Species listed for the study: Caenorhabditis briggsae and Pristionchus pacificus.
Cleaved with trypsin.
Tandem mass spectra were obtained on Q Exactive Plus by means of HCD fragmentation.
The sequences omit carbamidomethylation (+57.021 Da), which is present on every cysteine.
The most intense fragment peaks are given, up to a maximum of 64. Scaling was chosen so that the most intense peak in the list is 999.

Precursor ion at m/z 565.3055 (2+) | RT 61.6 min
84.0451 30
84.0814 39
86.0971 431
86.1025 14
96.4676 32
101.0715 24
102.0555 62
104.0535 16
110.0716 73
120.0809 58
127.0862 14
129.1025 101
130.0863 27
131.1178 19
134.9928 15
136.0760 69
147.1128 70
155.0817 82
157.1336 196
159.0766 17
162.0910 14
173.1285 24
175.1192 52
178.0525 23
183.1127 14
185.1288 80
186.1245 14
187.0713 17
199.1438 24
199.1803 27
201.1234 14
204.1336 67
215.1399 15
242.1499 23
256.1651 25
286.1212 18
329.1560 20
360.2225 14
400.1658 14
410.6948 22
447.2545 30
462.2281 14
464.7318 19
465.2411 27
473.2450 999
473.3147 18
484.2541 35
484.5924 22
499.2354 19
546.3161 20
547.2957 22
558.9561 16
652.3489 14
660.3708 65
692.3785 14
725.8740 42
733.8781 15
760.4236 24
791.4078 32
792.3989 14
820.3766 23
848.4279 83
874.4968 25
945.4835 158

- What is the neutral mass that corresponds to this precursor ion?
  The expression (m/z − 1.00728) × 2 evaluates to 1128.596 Da.

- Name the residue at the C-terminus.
  Residue: lysine (K).

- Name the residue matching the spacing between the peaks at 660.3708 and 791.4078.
  The interval measures 131.0370 and matches methionine (M), residue mass 131.0405.

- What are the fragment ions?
  y1 147.1128 | y2 204.1336 | y4 360.2225 | y5 447.2545 | y7 660.3708 | y8 791.4078 | y9 848.4279 | y10 945.4835 | y10 2+ 473.2450 | b2 185.1288 | y1-H2O 129.1025 | y1-NH3 130.0863 | y2-H2O 186.1245 | y10-NH3 2+ 464.7318 | a2 157.1336 | internal-PG-CO 127.0862 | internal-PG 155.0817 | internal-PGM 286.1212 | internal-PGMN 400.1658 | internal-PGMNV 499.2354 | imm. K-NH3 84.0814 | imm. L/I 86.0971 | imm. M 104.0535

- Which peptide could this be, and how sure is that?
  ALPGMNVSGVGK - firm

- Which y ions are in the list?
  y1, y2, y4, y5, y7, y8, y9 and y10.

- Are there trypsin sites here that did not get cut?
  No missed cleavages.